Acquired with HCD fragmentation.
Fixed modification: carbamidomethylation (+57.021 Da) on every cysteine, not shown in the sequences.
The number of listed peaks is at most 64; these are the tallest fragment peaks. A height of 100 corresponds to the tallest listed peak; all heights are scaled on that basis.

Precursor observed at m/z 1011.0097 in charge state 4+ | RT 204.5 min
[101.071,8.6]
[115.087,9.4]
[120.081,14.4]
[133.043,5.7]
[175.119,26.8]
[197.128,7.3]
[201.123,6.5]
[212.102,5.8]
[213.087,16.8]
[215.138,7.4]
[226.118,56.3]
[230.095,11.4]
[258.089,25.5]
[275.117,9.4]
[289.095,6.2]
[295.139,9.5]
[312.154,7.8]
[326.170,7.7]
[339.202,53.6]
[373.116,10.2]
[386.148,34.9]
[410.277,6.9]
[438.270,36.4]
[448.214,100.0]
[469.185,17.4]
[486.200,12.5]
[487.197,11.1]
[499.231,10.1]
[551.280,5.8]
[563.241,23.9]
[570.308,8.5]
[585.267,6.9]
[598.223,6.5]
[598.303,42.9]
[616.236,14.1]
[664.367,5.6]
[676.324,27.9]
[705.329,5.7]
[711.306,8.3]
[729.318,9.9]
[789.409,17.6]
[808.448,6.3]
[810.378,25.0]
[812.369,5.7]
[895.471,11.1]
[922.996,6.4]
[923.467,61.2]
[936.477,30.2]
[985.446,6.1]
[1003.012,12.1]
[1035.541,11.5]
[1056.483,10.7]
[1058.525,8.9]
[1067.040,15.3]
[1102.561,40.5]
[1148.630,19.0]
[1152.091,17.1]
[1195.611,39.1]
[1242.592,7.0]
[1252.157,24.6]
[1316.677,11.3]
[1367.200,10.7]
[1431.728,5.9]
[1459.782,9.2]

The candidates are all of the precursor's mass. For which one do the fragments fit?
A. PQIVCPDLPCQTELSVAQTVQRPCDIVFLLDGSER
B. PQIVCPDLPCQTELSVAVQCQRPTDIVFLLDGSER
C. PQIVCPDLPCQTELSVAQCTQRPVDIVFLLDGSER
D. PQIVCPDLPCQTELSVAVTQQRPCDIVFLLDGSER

Option: C; peptide: PQIVCPDLPCQTELSVAQCTQRPVDIVFLLDGSER. b and y ion matches: 22 for A, 21 for B, 25 for C and 21 for D.

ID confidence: highly likely, 90%
Assignments:
Imm-Q	101.07
Imm-F	120.08
Imm-C(cam)	133.04
y1	175.12
internal PV	197.13
internal LS	201.12
internal PD	213.09
b2	226.12
internal CP-CO	230.10
internal CP	258.09
internal CQ	289.10
internal PVD	312.15
internal PDL	326.17
b3	339.20
internal CPD	373.12
internal PCQ	386.15
a4	410.28
b4	438.27
y4	448.21
internal CPDL	486.20
internal PCQT	487.20
internal LPCQ	499.23
y5	563.24
a5	570.31
b5	598.30
internal PCQTE	616.24
y6	676.32
internal PCQTEL	729.32
y7	789.41
y14++	808.45
b7	810.38
a8	895.47
y16++	923.00
b8	923.47
y8	936.48
y17++	1003.01
y9	1035.54
y18-NH3++	1058.53
y18++	1067.04
y19++	1102.56
y10	1148.63
y20++	1152.09
y21++	1195.61
y22++	1252.16
y23++	1316.68
y24++	1367.20
y13	1459.78